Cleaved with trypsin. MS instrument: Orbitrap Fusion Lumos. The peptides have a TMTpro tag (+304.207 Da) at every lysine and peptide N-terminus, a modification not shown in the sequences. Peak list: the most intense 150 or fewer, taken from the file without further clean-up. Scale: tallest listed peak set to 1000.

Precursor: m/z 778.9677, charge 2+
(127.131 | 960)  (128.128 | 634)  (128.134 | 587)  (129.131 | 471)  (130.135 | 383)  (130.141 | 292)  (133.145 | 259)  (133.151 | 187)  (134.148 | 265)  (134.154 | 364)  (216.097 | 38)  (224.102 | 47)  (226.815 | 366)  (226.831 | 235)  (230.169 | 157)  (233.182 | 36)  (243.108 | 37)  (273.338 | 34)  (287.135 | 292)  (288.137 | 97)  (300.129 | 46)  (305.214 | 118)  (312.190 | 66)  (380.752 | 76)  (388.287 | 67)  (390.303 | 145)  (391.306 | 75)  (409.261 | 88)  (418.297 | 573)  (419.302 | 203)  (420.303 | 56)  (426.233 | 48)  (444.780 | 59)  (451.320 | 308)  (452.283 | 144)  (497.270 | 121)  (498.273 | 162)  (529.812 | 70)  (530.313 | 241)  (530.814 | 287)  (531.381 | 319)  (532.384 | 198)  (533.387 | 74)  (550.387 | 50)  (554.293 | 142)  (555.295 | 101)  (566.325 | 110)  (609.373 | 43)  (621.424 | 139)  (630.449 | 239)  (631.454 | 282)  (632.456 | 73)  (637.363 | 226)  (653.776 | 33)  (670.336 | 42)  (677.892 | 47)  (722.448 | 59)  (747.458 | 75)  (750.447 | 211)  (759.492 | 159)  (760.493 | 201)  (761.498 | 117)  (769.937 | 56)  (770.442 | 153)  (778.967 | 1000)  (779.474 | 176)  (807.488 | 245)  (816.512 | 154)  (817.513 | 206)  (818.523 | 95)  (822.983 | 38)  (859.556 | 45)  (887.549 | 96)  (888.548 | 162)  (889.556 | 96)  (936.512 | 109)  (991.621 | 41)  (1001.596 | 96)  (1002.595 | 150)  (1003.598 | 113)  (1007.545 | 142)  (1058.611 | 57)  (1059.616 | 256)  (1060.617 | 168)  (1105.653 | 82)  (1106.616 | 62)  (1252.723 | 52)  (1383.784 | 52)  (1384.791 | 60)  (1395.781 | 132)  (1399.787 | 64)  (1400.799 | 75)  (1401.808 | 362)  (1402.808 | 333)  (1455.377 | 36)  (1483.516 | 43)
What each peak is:
- y1+ +K, 451.32
- y2+ +V, 550.39
- y3+ +A, 621.42
- y5+ +GE, 807.49
- y8+ +NAI, 1105.65
- b1+ +F, 452.28
- b2+ +N, 566.33
- b3+ +A, 637.36
- b4+ +I, 750.45
- b6+ +GE, 936.51
- b7+ +A, 1007.55
- b8+ +V, 1106.62
- a3+, 609.37
- a4+, 722.45
- parent++, 778.97
- tag ion, 305.21
- tag reporter, 127.13
- tag reporter, 128.13
- tag reporter, 128.13
- tag reporter, 129.13
- tag reporter, 130.14
- tag reporter, 130.14
- tag reporter, 133.15
- tag reporter, 133.15
- tag reporter, 134.15
- tag reporter, 134.15
- parent++ iso1, 779.47
Possible peptides:
#1 FNAIGEAVK [very strong, 99%]
PTMs: only the fixed ones
Calculated monoisotopic mass: 1555.9219 Da
Precursor error: -0.7 ppm
Intensity explained: 46%
Cleavages seen: 7 of 8
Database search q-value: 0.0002
Observed mass: 1555.921 Da
Order not shown by the fragments: G5-E6